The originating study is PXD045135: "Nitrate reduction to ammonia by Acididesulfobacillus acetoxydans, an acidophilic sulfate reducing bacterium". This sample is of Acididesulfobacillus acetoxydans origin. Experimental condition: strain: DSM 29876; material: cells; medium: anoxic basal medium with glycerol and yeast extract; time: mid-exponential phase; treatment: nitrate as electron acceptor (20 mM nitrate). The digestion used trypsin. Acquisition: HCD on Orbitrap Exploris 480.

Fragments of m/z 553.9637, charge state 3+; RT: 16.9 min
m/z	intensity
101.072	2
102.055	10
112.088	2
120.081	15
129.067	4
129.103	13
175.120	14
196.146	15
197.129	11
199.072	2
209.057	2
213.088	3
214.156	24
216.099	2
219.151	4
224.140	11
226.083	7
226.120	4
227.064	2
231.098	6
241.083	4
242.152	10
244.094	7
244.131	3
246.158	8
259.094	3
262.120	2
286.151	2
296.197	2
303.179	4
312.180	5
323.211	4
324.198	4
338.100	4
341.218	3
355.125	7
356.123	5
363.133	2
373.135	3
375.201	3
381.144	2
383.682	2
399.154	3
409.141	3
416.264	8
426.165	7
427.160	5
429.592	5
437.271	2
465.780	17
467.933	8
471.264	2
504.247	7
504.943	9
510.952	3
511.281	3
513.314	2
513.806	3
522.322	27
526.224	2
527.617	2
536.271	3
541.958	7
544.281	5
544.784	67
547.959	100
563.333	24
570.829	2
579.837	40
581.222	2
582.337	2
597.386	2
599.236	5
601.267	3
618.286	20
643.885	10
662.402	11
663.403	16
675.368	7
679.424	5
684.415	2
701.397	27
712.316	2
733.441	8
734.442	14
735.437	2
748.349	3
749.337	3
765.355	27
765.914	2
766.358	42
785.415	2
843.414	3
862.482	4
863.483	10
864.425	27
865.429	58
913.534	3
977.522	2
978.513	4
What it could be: {"EEDKDLGTASGLLRR": 0.99}
Modifications: none
Calculated mass: 1658.8588 Da
Intensity explained: 33%
Source protein: N-acetylmuramoyl-L-alanine amidase (DEACI_0841, A0A8S0W6V9)
Stretches of unproven order: T8-R14
Peak annotations:
175.12	y1 +R
437.27	y8(2+)
465.78	y9(2+) +G
522.32	y10(2+) +L
579.84	y11(2+) +D
643.89	y12(2+) +K
429.59	y12(3+)
701.40	y13(2+) +D
467.93	y13(3+)
765.91	y14(2+) +E
510.95	y14(3+)
259.09	b2 +EE
597.39	y5-NH3
684.42	y6-NH3
913.53	y9-NH3
513.31	y10-H2O(2+)
513.81	y10-NH3(2+)
570.83	y11-H2O(2+)
241.08	b2-H2O
599.24	b5-H2O
712.32	b6-H2O
102.06	a1
231.10	a2
547.96	prec-H2O(3+)
216.10	int(ASG)
112.09	R-NH3 immonium
511.28	y14(3+) 13C
Likely co-fragmented peptide: QIVFNEEAR, 2+, precursor 553.29. Ions: b2 242.15, y2 246.16, b3 341.22, y3 375.20, y4 504.25, y5 618.29, y6 765.36, y7 864.43